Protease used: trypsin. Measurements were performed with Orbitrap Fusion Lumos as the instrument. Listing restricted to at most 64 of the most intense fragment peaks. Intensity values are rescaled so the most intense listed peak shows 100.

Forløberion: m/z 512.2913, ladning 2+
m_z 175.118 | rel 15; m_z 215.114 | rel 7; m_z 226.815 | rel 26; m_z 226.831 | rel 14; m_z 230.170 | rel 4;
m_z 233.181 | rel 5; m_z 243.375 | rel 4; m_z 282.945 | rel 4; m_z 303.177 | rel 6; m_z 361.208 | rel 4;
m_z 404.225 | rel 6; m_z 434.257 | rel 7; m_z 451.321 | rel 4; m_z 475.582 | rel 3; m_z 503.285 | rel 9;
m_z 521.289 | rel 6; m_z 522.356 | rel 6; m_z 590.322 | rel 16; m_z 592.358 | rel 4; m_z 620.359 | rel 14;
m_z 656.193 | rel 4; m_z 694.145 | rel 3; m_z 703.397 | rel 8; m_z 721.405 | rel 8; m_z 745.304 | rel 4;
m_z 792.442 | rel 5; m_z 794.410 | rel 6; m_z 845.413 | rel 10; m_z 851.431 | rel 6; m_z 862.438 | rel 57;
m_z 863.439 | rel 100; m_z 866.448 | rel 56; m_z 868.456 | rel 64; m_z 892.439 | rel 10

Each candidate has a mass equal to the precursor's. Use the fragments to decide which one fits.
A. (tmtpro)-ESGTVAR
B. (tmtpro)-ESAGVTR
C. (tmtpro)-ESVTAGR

C, which is (tmtpro)-ESVTAGR. b and y ions matched in the spectrum: 5 for A, 5 for B and 9 for C.

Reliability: 0.99
Peak identities: y1 at 175.118; y2-NH3 at 215.114; y3 at 303.177; y4 at 404.225; b1 at 434.257; b2 at 521.289; y6 at 590.322; a3 at 592.358; b3 at 620.359; b4-H2O at 703.397; b4 at 721.405; b5 at 792.442